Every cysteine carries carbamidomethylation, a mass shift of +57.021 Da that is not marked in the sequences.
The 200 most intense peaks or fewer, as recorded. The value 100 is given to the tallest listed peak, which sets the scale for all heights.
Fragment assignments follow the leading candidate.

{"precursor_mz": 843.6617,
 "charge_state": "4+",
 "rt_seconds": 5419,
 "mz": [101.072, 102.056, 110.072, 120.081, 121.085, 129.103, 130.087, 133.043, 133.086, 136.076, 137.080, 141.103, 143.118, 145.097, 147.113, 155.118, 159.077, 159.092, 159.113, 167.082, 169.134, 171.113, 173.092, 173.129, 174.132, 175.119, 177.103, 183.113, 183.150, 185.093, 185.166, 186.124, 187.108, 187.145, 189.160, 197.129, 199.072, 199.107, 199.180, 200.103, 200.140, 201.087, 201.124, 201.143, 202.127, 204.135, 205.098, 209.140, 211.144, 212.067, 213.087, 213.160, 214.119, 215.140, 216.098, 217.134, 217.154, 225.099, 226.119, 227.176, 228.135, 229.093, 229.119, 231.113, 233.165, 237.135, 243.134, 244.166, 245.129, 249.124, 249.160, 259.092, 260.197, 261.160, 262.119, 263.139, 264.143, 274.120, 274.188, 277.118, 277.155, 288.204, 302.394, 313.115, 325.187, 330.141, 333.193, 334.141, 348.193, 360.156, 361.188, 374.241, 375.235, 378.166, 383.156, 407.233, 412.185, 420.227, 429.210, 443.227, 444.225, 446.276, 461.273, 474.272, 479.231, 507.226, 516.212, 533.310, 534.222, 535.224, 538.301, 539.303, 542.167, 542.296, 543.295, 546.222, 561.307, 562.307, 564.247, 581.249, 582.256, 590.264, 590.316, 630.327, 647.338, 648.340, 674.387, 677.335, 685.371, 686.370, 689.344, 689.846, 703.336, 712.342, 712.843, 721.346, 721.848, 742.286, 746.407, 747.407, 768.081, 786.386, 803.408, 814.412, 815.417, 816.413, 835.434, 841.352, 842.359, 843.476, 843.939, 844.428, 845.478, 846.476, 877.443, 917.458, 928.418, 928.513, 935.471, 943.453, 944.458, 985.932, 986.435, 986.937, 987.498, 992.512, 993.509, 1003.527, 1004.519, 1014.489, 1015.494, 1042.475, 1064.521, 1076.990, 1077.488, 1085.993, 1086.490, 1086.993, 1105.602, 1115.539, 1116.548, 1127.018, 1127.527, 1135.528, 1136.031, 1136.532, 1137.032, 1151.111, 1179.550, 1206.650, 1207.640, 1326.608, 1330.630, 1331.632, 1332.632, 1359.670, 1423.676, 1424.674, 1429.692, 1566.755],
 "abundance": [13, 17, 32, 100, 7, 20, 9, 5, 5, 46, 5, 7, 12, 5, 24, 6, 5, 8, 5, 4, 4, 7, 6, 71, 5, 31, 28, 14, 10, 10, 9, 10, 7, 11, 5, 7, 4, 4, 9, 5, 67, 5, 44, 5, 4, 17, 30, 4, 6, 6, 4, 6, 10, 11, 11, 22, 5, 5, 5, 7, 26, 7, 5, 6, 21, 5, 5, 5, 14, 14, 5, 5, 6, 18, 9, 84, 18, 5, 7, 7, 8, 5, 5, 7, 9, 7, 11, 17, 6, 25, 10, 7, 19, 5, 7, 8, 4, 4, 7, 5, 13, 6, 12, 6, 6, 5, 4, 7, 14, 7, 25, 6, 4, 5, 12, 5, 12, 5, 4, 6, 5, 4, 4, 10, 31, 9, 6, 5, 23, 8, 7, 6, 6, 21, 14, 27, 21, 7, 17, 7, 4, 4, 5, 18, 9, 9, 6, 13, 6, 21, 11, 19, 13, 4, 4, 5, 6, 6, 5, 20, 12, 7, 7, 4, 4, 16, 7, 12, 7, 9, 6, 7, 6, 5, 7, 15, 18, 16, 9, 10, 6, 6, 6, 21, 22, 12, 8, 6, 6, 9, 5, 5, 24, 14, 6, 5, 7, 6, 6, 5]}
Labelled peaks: y1 +R = 175.119 | y2 +V = 274.188 | y3 +T = 375.235 | y4 +Y = 538.301 | y5 +F = 685.371 | y6 +E = 814.412 | y7 +E = 943.453 | y8 +A = 1014.489 | y9 +T = 1115.539 | y11 +SQ = 1330.630 | y12 +V = 1429.692 | y13 +H = 1566.755 | y15^2+ +CE = 928.418 | y16^2+ +D = 985.932 | y17^2+ +L = 1042.475 | y18^2+ +S = 1085.993 | y19^2+ +V = 1135.528 | b2 +SL = 201.124 | b3 +F = 348.193 | b6 +GGV = 561.307 | b7 +I = 674.387 | b10 +TNN = 1003.527 | y18-H2O^2+ = 1076.990 | y18-NH3^2+ = 1077.488 | y19-NH3^2+ = 1127.018 | b2-H2O = 183.113 | b5-H2O = 444.225 | b6-H2O = 543.295 | a2 = 173.129 | a6 = 533.310 | int. GGV = 214.119 | int. FGG = 262.119 | int. TNN = 330.141 | int. FGGV = 361.188 | int. FYT = 412.185 | int. TNNV = 429.210 | int. ITNN = 443.227 | int. DCEH = 542.167 | imm. Q = 101.072 | imm. E = 102.056 | imm. H = 110.072 | imm. F = 120.081 | imm. C(cam) = 133.043 | imm. Y = 136.076 | imm. F M+1 = 121.085 | imm. Y M+1 = 137.080 | a2 M+1 = 174.132 | b2 M+1 = 202.127 | y4 M+1 = 539.303 | b6 M+1 = 562.307 | y5 M+1 = 686.370 | y6 M+1 = 815.417 | y6 M+2 = 816.413 | y7 M+1 = 944.458 | y16^2+ M+1 = 986.435 | y16^2+ M+2 = 986.937 | y8 M+1 = 1015.494 | y18^2+ M+1 = 1086.490 | y18^2+ M+2 = 1086.993 | y9 M+1 = 1116.548 | y19-NH3^2+ M+1 = 1127.527 | y19^2+ M+1 = 1136.031 | y19^2+ M+2 = 1136.532 | y19^2+ M+3 = 1137.032 | y11 M+1 = 1331.632 | y11 M+2 = 1332.632
Ranked matches: {"SLFGGVITNNVVSLDCEHVSQTAEEFYTVR": "99%"}
PTMs: only the fixed ones
Formula: C147H227N39O50S
Precursor error: +1.1 ppm
Backbone bonds with an ion: 22 of 29
Organism: Homo sapiens
Precursor neutral mass: 3370.618 Da
Order taken from the database: S1-L2, G4-V6, T8-N10, C16-E17, S20-Q21
Likely co-fragmented peptide: GFEFTLM[+15.9949]VVGESGLGK, charge 2, m/z 843.93; its peaks: y1 = 147.113 | y2 = 204.135 | b2 = 205.098 | b3 = 334.141 | y4 = 374.241 | y5 = 461.273 | b5 = 582.256 | y6 = 590.316 | y7 = 647.338 | y8 = 746.407 | y9 = 845.478 | y10 = 992.512 | y12 = 1206.650

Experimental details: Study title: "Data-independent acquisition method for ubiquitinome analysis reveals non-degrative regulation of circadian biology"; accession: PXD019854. The biological material was derived from Homo sapiens. Conditions of this sample: strain: U2OS; material: cells; treatment: MG132 (proteasome inhibitor); dose: 10 µM; time: 4 h; medium: DMEM with 10% fetal bovine serum; extract: diGly (K-ε-GG) antibody enrichment; fraction: pool P1. Digest: trypsin. Recorded with HCD fragmentation (instrument: Q Exactive).